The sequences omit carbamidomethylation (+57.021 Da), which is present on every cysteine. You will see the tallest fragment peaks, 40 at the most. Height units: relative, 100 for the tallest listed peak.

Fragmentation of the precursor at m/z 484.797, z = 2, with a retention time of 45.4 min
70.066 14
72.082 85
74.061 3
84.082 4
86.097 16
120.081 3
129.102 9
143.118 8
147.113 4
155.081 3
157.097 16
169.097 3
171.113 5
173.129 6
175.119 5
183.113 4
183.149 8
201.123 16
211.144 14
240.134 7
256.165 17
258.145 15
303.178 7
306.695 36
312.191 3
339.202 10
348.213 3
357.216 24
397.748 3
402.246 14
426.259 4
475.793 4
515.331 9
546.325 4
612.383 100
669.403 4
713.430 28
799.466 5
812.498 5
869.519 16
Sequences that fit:
* VGVTPLNLR 0.99
Calculated mass: 967.5815 Da
Explained intensity: 91%
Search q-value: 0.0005
Protein match: Uncharacterized protein (LMG27198_45810, A0A9W6LUK9)
Protein positions: 62-70
Stretches of unproven order: N7-L8
Annotated peaks:
mz,ion
612.383,y5+
72.082,imm(V)
306.695,y5++
713.430,y6+
357.216,b4+
256.165,b3+
201.123,internal-VT
86.097,imm(L/I)
157.097,b2+
869.519,y8+
258.145,internal-GVT
211.144,internal-PL
402.246,y3+
70.066,imm(P)
339.202,b4-H2O+
129.102,a2+
515.331,y4+
183.149,internal-PL-CO
240.134,internal-GVT-H2O
173.129,internal-VT-CO
175.119,y1+
812.498,y7+
475.793,precursor-H2O++
426.259,y8-H2O++
183.113,internal-VT-H2O
74.061,imm(T)
348.213,y6-H2O++
312.191,internal-TPL
397.748,y7-H2O++

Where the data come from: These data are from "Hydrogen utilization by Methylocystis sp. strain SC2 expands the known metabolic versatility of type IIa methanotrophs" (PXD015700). This one is from Methylocystis hydrogenophila. Conditions of this sample: strain: SC2; material: cells. The protease used was trypsin. Recorded on Q Exactive.